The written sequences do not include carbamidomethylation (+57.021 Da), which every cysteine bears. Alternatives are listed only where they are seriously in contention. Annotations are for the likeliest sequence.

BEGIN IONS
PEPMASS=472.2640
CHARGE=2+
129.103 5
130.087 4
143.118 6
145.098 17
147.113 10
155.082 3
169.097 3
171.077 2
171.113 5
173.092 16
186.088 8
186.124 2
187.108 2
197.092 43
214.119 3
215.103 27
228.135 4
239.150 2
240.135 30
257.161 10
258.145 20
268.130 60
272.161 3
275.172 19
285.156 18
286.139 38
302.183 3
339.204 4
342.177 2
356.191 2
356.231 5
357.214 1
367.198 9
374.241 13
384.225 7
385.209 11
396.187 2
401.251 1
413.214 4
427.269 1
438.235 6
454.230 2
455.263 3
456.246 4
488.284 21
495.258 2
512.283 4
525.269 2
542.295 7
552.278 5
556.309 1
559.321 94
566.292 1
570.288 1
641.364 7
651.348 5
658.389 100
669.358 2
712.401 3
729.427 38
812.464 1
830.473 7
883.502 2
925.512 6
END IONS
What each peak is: 147.113 y1 | 275.172 y2 | 374.241 y3 | 488.284 y4 | 559.321 y5 | 658.389 y6 | 729.427 y7 | 830.473 y8 | 215.103 b2 | 286.139 b3 | 385.209 b4 | 456.246 b5 | 570.288 b6 | 669.358 b7 | 129.103 y1-18 | 130.087 y1-17 | 257.161 y2-18 | 356.231 y3-18 | 357.214 y3-17 | 542.295 y5-17 | 641.364 y6-17 | 712.401 y7-17 | 812.464 y8-18 | 197.092 b2-18 | 268.130 b3-18 | 367.198 b4-18 | 438.235 b5-18 | 552.278 b6-18 | 651.348 b7-18 | 187.108 a2 | 258.145 a3 | 143.118 AV-28 internal | 145.098 TA-28 internal | 155.082 TA-18 internal | 171.113 AV internal | 173.092 TA internal | 186.088 AN internal | 186.124 NV-28 internal | 214.119 NV internal | 228.135 VQ internal | 272.161 TAV internal | 285.156 VAN internal | 342.177 NVQ internal | 356.191 AVAN internal | 384.225 VANV internal | 413.214 ANVQ internal
Leading candidate: [Acetyl]-ATAVANVQK (prob. 99%)
Chemical formula: C40H70N12O14 | Calculated mass: 942.5134 Da | Backbone bonds with an ion: 8 of 8 | Protein match: Caltractin (LOC113508345, A0A7E5X1Q6) | Protein positions: 2-10 | Protein's organism: Trichoplusia ni | Order not fixed by the main ion series: none

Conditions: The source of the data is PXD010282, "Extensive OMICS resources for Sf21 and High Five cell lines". Organisms in this study: Spodoptera frugiperda and Trichoplusia ni. Sample details: strain: High Five; material: cells; extract: tryptic peptides, high pH reversed-phase prefractionated; method: MaxQuant Andromeda peak list, HCD FTMS. The proteins underwent trypsin digestion. Multiply charged fragments may be listed at their singly charged m/z, since the data were charge-deconvoluted.